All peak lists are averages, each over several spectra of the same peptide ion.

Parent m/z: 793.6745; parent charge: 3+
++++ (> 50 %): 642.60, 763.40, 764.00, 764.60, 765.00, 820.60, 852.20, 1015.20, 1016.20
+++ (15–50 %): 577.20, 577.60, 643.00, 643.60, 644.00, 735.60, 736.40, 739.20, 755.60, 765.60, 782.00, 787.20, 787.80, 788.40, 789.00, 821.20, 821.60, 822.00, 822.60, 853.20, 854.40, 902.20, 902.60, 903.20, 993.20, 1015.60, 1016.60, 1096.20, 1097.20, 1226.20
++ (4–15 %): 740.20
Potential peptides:
1. GEYPEYLGWMGLNDC[+57.0215]LSSC[+57.0215]K (very likely)
Explained intensity: 36%
Bond coverage: 7 of 19
Residues whose order the peaks leave open: G1-E2, P4-E5, G8-W9, G11-K20
Identified fragments: [(577.60, "y10(2+)"), (643.00, "y11(2+) +M"), (764.60, "y13(2+) +GW"), (821.20, "y14(2+) +L"), (902.60, "y15(2+) +Y"), (1015.20, "y17(2+) +PE"), (1097.20, "y18(2+) +Y"), (739.20, "b6"), (852.20, "b7 +L"), (787.80, "precursor-H2O(3+)"), (740.20, "b6+i"), (853.20, "b7+i")]

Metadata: The sample originates from Danio rerio. Note that fragmentation was by CID. Fragments were measured at unit resolution, so match them within 0.5 m/z.